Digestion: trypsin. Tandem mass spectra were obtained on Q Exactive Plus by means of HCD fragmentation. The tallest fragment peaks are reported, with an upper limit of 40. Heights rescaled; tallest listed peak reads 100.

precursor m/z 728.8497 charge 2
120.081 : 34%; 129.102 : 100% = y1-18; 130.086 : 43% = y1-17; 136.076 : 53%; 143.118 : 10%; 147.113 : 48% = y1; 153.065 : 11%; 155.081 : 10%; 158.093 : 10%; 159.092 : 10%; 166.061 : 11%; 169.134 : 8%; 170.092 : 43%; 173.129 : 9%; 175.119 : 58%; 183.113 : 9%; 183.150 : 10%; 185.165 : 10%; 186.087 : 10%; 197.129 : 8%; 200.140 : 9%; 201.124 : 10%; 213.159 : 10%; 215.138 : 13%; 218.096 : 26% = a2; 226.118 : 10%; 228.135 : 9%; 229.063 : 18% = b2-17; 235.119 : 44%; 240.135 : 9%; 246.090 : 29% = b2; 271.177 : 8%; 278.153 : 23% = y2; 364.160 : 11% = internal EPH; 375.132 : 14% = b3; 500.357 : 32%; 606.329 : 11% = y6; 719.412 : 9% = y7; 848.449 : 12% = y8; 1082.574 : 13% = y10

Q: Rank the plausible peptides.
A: NMEPHELAGTVMK (almost certain, 99%)

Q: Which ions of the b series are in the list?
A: b2 and b3.

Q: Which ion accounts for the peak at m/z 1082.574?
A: m/z 1082.574 is y10: the last 10 residues (PHELAGTVMK), charge 1+.